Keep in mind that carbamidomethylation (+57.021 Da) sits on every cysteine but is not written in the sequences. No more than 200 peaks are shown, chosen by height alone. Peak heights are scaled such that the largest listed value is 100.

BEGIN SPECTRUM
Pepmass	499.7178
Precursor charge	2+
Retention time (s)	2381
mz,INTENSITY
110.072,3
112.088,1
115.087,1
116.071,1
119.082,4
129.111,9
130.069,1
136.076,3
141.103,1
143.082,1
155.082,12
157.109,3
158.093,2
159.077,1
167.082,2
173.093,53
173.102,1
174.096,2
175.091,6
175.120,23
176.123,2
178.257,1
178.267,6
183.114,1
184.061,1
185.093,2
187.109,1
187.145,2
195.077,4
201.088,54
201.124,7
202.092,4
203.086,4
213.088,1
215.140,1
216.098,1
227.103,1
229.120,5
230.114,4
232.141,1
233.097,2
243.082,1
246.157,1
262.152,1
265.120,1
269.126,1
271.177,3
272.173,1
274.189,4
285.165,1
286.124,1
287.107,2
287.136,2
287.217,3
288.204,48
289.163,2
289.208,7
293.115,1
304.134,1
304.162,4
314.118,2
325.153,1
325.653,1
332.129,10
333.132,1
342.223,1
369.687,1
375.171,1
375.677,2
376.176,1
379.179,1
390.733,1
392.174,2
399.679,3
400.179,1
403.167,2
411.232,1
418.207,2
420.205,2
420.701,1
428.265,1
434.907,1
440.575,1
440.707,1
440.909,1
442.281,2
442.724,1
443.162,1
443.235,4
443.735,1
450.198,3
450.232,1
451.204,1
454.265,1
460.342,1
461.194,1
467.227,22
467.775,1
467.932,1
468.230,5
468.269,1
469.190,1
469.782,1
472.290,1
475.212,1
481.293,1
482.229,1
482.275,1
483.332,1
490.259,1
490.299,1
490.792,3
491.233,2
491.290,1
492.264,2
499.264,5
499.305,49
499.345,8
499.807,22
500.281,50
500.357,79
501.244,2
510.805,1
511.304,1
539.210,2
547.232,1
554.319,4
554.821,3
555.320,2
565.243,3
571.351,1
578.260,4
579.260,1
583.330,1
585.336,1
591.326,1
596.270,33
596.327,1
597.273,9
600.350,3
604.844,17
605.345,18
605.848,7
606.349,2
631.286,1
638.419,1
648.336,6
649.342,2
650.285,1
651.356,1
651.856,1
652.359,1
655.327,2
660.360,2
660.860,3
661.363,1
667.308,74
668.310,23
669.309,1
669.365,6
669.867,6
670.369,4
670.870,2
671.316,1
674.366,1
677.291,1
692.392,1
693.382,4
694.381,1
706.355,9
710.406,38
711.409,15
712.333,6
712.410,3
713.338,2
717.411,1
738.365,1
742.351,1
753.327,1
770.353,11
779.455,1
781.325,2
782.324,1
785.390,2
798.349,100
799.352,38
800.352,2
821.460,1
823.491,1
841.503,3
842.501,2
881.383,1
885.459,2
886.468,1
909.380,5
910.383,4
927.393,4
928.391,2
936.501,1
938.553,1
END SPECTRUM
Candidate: AEMAEYER (confidence 99%)
Modifications: none; Share of listed intensity explained: 45%; Bond coverage: 7 of 7; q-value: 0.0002; Protein: non-specific protein-tyrosine kinase (pssP, Q2K589); Neutral mass: 997.421 Da; Order taken from the database: none
Labelled peaks:
112.088 → immonium R-NH3
136.076 → immonium Y
157.109 → y1-H2O
158.093 → y1-NH3
173.093 → a2
174.096 → a2 isotope
175.091 → internal-MA-CO
175.120 → y1
176.123 → y1 isotope
201.088 → b2
202.092 → b2 isotope
203.086 → internal-MA
265.120 → internal-EY-CO
287.136 → y2-NH3
293.115 → internal-EY
304.134 → a3
304.162 → y2
314.118 → b3-H2O
325.153 → y5-H2O 2+
332.129 → b3
333.132 → b3 isotope
375.171 → a4
399.679 → y6 2+
400.179 → y6 2+ isotope
403.167 → b4
450.198 → y3-NH3
451.204 → y3-NH3 isotope
467.227 → y3
468.230 → y3 isotope
578.260 → y4-H2O
579.260 → y4-H2O isotope
596.270 → y4
597.273 → y4 isotope
650.285 → y5-NH3
667.308 → y5
668.310 → y5 isotope
669.309 → y5 2nd isotope
781.325 → y6-NH3
782.324 → y6-NH3 isotope
798.349 → y6
799.352 → y6 isotope
800.352 → y6 2nd isotope
909.380 → y7-H2O
910.383 → y7-H2O isotope
927.393 → y7
928.391 → y7 isotope

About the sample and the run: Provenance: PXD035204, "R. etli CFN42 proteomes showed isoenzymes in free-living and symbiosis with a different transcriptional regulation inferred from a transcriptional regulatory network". Species of origin: Rhizobium etli CFN 42. Conditions of this sample: strain: CFN42; material: bacteroids from root nodules; setting: symbiosis with Phaseolus vulgaris; time: 18 days post-inoculation. Proteolytic enzyme: trypsin. The spectra come from LTQ, and fragmentation was by HCD.